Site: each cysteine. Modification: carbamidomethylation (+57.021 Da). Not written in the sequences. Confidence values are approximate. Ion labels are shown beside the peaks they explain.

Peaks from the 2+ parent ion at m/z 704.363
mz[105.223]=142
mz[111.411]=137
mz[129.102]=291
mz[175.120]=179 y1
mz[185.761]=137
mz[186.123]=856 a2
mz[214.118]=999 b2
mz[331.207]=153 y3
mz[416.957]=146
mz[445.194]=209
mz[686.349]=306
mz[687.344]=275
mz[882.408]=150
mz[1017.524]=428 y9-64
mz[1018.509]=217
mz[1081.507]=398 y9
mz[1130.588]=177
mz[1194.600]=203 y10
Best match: NVISIEM(ox)HHGVR (0.90)
Monoisotopic mass: 1406.7089 Da
Matched intensity: 60%
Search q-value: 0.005
Source protein: Large ribosomal subunit protein uL6 alpha-beta domain-containing protein (ASPBRDRAFT_41871, A0A1L9UQW2)
Organism: Aspergillus brasiliensis
Measured neutral mass: 1406.711 Da
Residues the ladder does not order: N1-V2, S4-H9, G10-V11

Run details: Sample species: Aspergillus brasiliensis CBS 101740. Sample details: strain: CBS 101740; material: conidia; treatment: untreated control; dose: 0 J/cm2. The digest was prepared with trypsin. Instrument of acquisition: Q Exactive HF.